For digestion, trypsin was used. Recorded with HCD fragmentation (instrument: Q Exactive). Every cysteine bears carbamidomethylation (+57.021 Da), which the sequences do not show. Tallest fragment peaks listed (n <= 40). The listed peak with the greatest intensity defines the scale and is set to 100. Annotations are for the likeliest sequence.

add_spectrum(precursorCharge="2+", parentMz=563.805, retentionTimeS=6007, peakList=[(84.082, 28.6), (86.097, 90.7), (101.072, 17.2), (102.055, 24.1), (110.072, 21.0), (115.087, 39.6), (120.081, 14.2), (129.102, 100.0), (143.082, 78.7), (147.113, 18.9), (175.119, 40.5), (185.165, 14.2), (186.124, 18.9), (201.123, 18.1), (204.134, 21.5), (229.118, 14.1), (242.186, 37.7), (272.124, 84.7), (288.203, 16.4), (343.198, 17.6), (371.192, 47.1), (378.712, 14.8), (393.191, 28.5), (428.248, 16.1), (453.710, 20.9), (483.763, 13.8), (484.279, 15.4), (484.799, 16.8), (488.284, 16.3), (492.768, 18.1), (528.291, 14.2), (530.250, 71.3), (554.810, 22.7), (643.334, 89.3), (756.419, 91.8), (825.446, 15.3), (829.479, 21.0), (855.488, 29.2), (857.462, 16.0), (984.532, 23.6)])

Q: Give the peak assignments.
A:
175.119,y1+
393.191,y3+
530.250,y4+
643.334,y5+
756.419,y6+
378.712,y6++
855.488,y7+
428.248,y7++
984.532,y8+
492.768,y8++
528.291,y9++
143.082,b2+
272.124,b3+
371.192,b4+
484.279,b5+
483.763,y8-H2O++
115.087,a2+
343.198,a4+
201.123,int(EV-CO)
229.118,int(EV)
86.097,Imm-L/I
102.055,Imm-E
110.072,Imm-H

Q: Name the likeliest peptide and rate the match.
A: AAEVILHSMR - 99%

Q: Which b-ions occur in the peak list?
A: b2, b3, b4 and b5.